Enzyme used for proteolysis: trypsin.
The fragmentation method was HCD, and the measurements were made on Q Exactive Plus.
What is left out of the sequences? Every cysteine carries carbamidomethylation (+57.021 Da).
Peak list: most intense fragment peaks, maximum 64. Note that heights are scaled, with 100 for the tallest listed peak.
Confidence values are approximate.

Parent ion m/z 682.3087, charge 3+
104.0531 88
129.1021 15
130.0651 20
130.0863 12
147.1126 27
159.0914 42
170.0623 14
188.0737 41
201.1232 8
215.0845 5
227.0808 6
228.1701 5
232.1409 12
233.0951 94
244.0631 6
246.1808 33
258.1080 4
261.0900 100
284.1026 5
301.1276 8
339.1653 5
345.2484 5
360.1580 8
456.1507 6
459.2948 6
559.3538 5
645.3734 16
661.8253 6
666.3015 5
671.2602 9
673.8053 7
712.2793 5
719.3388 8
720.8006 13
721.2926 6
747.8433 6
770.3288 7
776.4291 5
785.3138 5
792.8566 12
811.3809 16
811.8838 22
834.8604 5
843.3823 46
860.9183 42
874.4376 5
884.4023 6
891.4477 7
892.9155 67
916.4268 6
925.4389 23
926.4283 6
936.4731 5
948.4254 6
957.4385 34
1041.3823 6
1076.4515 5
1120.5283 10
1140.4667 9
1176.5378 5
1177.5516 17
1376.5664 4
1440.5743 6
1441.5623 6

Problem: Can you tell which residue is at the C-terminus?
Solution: It is lysine (K).

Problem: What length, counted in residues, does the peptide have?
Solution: 16 residues.

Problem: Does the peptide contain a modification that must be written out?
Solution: Yes, it has oxidation on M5.

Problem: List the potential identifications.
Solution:
  MEVTM[+15.9949]DRYENDWNVVK - 0.99

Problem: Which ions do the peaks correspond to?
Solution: Imm-M 104.0531, y1-18 129.1021, y1-17 130.0863, y1 147.1126, Imm-W 159.0914, int(VT) 201.1232, y2-18 228.1701, a2 233.0951, y2 246.1808, b2 261.0900, int(WN) 301.1276, y3 345.2484, b3 360.1580, y4 459.2948, y5 645.3734, y10(2+) 661.8253, y11(2+) 719.3388, y12(2+) 792.8566, y13-64(2+) 811.3809, y13-64(2+)+i 811.8838, y13-17(2+) 834.8604, y13(2+) 843.3823, y14-64(2+) 860.9183, y7 874.4376, y14-17(2+) 884.4023, y14(2+) 892.9155, y15-64(2+) 925.4389, y15-18(2+) 948.4254, y15(2+) 957.4385

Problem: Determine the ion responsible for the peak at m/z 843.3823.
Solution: You are looking at y13(2+) at m/z 843.3823, which corresponds to the last 13 residues (TMDRYENDWNVVK), charge 2+.

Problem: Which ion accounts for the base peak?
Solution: The signal at m/z 261.0900 corresponds to b2, namely the first 2 residues (ME), charge 1+.

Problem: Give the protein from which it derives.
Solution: phosphoglycerate mutase (2,3-diphosphoglycerate-independent) (AXG93_2528s1830, A0A176WRA1), residues 203 to 218 (other genes whose proteins hold it: 1).